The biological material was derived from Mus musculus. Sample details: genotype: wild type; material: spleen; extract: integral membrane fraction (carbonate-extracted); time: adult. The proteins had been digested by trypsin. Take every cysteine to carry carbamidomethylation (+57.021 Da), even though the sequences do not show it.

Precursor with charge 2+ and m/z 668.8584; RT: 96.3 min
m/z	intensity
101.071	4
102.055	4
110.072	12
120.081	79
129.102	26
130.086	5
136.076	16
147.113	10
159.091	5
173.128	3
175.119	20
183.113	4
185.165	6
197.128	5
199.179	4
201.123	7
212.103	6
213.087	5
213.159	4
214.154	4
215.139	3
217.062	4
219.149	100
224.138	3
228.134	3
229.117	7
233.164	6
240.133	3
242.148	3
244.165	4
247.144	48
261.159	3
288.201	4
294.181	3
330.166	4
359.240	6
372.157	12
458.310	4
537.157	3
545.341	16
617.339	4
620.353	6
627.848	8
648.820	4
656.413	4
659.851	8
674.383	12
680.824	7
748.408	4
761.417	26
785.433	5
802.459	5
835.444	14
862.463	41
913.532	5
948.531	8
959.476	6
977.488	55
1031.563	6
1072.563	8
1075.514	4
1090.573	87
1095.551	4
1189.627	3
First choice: QLM[+15.9949]LSQFAQVR (confidence 80%)
Measured neutral mass: 1335.702 Da
Fragment assignments:
101.071 a1
120.081 imm F
175.119 y1
214.154 a2
224.138 b2-H2O
242.148 b2
372.157 b3-NH3
620.353 y5
659.851 precursor-H2O^2
748.408 y6
835.444 y7
948.531 y8
1031.563 y9-CH4SO
1095.551 y9